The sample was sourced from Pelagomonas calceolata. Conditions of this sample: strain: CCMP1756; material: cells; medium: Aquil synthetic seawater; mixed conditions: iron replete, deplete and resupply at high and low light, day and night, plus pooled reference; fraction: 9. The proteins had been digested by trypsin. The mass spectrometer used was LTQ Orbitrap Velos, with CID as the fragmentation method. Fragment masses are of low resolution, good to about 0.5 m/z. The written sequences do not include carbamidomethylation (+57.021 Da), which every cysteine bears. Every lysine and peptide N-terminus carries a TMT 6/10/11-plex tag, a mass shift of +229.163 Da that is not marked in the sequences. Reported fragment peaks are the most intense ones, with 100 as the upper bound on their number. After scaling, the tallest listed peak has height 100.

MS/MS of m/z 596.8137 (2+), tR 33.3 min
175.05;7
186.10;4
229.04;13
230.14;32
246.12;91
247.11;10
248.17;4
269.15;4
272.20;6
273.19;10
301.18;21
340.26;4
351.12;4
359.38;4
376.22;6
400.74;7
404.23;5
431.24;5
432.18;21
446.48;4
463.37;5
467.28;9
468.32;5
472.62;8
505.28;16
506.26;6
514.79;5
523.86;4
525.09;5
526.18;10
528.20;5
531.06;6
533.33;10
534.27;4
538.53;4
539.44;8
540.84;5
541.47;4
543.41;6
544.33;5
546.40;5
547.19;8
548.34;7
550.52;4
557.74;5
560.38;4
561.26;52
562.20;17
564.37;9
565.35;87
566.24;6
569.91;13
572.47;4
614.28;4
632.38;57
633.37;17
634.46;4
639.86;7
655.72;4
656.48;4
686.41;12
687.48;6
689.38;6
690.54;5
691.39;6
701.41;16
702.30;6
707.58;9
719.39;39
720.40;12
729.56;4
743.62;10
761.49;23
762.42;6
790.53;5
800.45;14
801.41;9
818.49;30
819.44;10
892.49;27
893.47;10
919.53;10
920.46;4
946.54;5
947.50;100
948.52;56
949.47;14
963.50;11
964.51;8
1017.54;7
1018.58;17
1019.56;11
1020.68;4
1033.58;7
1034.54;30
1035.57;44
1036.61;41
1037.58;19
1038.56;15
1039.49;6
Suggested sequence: AMEASVEAR
Estimated confidence: 99%
Modifications: only the fixed ones
Monoisotopic mass: 1191.6121 Da
Error: +0.7 ppm
Explained intensity: 50%
Cleavages seen: 7 of 8
Assignments: 175.05 (y1), 246.12 (y2), 273.19 (a1), 301.18 (b1), 404.23 (a2), 432.18 (b2), 533.33 (a3), 561.26 (y5 or b3), 632.38 (y6), 633.37 (y6 iso1), 691.39 (a5), 701.41 (b5-H2O), 702.30 (b5-H2O iso1), 719.39 (b5), 720.40 (b5 iso1), 761.49 (y7), 762.42 (y7 iso1), 800.45 (b6-H2O), 818.49 (b6), 819.44 (b6 iso1), 892.49 (y8), 893.47 (y8 iso1), 919.53 (a7), 947.50 (b7), 948.52 (b7 iso1), 1018.58 (b8), 1019.56 (b8 iso1)